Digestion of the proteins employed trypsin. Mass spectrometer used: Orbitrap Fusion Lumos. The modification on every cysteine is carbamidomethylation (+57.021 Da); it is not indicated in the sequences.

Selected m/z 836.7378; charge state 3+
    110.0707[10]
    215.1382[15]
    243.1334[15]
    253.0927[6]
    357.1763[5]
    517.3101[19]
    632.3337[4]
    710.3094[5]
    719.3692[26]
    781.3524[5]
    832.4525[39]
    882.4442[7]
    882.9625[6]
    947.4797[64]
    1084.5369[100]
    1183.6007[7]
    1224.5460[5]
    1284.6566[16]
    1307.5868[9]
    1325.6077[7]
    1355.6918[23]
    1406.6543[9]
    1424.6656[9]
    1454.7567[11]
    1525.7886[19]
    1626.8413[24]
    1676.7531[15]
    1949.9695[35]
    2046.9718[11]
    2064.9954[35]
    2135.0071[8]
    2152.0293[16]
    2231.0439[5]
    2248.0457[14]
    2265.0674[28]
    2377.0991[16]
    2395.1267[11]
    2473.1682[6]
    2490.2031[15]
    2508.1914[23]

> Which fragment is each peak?
* 517.3101 = y4
* 632.3337 = y5 +D
* 719.3692 = y6 +S
* 832.4525 = y7 +I
* 947.4797 = y8 +D
* 1084.5369 = y9 +H
* 1183.6007 = y10 +V
* 1284.6566 = y11 +T
* 1355.6918 = y12 +A
* 1454.7567 = y13 +V
* 1525.7886 = y14 +A
* 1626.8413 = y15 +T
* 1949.9695 = y18 +GEH
* 2064.9954 = y19 +N[+0.9840]
* 2152.0293 = y20 +S
* 2395.1267 = y22 +EN
* 243.1334 = b2 +LE
* 357.1763 = b3 +N
* 1224.5460 = b12
* 1325.6077 = b13 +T
* 1424.6656 = b14 +V
* 1676.7531 = b16 +HD
* 2046.9718 = y19-H2O
* 2135.0071 = y20-NH3
* 2248.0457 = y21-H2O
* 2377.0991 = y22-H2O
* 1307.5868 = b13-H2O
* 1406.6543 = b14-H2O
* 215.1382 = a2
* 2508.1914 = precursor
* 253.0927 = int HD
* 110.0707 = imm. H

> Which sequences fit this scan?
LENSN[+0.9840]GEHTAVATVHDISDTIQR (90%)

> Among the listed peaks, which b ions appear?
b2, b3, b12, b13, b14 and b16.

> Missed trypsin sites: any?
There are none.

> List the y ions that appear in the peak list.
y4, y5, y6, y7, y8, y9, y10, y11, y12, y13, y14, y15, y18, y19, y20 and y22.